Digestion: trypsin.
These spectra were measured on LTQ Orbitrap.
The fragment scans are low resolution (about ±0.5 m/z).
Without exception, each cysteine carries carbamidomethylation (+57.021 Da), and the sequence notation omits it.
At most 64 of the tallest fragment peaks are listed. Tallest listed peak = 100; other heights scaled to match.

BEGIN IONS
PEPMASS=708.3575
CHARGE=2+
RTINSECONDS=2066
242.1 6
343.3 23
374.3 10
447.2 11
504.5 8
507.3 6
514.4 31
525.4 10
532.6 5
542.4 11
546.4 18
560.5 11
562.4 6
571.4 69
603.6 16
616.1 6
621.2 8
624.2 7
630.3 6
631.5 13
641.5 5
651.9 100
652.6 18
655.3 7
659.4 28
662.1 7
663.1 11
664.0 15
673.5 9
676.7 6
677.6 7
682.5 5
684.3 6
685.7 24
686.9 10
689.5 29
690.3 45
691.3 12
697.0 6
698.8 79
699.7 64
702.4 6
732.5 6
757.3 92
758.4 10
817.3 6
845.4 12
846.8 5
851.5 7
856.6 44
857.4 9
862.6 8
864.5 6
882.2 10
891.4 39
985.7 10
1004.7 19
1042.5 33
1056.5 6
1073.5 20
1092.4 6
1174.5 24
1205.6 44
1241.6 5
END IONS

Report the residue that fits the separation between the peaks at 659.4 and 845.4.
The peaks are 186.0 apart, matching tryptophan (W) with residue mass 186.1.

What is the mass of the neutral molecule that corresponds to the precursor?
With 1.00728 as the proton mass, (m/z − 1.00728) × 2 = 1414.700 Da.

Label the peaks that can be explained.
y3 +PAR at 343.3, y5 +GN at 514.4, y6 +G at 571.4, y7 +W at 757.3, y8 +V at 856.6, y9 +E at 985.7, y10 +G at 1042.5, y11 +Y at 1205.6, y11++ at 603.6, y12++ +P at 651.9, b3 +IPY at 374.3, b5 +GE at 560.5, b6 +V at 659.4, b7 +W at 845.4, b10 +GGN at 1073.5, b12 +PA at 1241.6, b5-H2O at 542.4, b6-H2O at 641.5, b10-NH3 at 1056.5, y7 isotope at 758.4, y8 isotope at 857.4

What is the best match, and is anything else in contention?
IPYGEVWGGNPAR
How sure: 99%
Not ruled out: none close

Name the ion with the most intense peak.
m/z: 651.9 | Ion: y12++ | Description: the last 12 residues (PYGEVWGGNPAR), charge 2+

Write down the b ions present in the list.
b3, b5, b6, b7, b10 and b12.